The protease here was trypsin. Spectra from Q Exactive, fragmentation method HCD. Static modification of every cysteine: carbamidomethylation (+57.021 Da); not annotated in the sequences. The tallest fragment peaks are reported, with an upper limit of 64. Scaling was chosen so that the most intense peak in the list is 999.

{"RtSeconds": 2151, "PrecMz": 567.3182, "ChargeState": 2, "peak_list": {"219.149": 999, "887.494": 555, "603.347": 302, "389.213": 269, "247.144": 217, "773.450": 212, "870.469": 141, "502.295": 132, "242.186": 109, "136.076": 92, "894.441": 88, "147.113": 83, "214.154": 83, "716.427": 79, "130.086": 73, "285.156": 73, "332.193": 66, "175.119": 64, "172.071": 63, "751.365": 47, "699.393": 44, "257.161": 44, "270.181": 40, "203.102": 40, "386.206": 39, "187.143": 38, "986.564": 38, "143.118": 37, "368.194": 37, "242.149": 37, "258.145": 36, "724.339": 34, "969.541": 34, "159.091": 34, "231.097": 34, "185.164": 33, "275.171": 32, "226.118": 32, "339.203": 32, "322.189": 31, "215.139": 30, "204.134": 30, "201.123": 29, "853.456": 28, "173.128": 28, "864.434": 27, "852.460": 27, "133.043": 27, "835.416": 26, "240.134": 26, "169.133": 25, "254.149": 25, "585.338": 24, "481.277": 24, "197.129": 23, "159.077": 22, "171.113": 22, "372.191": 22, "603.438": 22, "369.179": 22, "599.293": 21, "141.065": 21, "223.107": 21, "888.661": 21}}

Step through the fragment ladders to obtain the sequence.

Precursor record: m/z 567.3182 | charge 2+ | neutral mass 1132.622 Da.

Reading from the C-terminal end, the y series starts at water plus a proton (19.018):
y1 147.113: +128.095 = K
y2 275.171: +128.058 = Q
y3 332.193: +57.022 = G
y4 389.213: +57.020 = G
y5 502.295: +113.082 = L/I
y6 603.347: +101.052 = T
y7 716.427: +113.080 = L/I
y8 773.450: +57.023 = G
y9 887.494: +114.044 = N
y10 986.564: +99.070 = V
From the final y ion to the full peptide (MH+): 147.07 = F

Record: peptide FVNGLTLGGQK, matched; mass 1132.624 Da, calculated. The ladders do not distinguish L from I.

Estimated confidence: secure, 99%
Marked peaks:
y1	147.11
y2	275.17
y3	332.19
y4	389.21
y5	502.30
y6	603.35
y7	716.43
y8	773.45
y9	887.49
y10	986.56
b2	247.14
y1-NH3	130.09
y2-H2O	257.16
y2-NH3	258.15
y4-NH3	372.19
y6-H2O	585.34
y9-NH3	870.47
y10-NH3	969.54
a2	219.15
int(GL-CO)	143.12
int(GL)	171.11
int(NG)	172.07
int(LT-CO)	187.14
int(LT-H2O)	197.13
int(LT)	215.14
int(NGL)	285.16
int(NGLT)	386.21